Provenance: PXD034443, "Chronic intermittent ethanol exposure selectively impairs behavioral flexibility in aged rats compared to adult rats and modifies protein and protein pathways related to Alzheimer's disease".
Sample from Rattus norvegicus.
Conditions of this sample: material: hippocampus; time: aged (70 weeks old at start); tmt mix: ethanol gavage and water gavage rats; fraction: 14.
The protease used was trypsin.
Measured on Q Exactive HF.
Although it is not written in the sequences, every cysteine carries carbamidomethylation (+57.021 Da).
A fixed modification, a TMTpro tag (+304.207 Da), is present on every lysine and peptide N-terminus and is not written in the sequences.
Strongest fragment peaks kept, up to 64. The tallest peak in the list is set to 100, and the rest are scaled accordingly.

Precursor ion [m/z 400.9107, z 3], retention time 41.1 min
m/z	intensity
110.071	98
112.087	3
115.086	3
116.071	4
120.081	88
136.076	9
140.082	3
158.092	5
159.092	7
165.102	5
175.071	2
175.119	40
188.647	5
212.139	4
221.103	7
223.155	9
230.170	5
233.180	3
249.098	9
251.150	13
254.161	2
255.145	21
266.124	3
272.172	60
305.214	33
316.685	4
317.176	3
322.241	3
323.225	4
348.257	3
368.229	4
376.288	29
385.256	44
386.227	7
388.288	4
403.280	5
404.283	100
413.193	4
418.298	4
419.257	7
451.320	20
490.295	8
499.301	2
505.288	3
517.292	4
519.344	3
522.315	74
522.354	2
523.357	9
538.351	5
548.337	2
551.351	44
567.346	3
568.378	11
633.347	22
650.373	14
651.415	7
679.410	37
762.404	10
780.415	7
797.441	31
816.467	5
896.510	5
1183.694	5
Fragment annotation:
- y(1), 175.119
- y(2), 272.172
- y(3), 385.256
- y(4), 522.315
- y(5), 650.373
- y(6), 797.441
- b(1), 404.283
- b(2), 551.351
- b(3), 679.410
- b(4), 816.467
- y(1)-NH3, 158.092
- y(2)-H2O, 254.161
- y(2)-NH3, 255.145
- y(3)-NH3, 368.229
- y(4)-NH3, 505.288
- y(5)-NH3, 633.347
- y(5)-NH3^2+, 317.176
- y(6)-NH3, 780.415
- a(1), 376.288
- a(2), 523.357
- a(3), 651.415
- internal HL-CO, 223.155
- internal HL, 251.150
- internal QH, 266.124
- internal FQH, 413.193
- imm H, 110.071
- imm R-NH3, 112.087
- imm F, 120.081
- intact tag, 305.214
Suggested sequence: VFQHLPR (very high)
Mods: only the fixed ones
Calculated monoisotopic mass: 1199.7100 Da
Cleavages seen: 6 of 6
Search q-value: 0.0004
Measured neutral mass: 1199.710 Da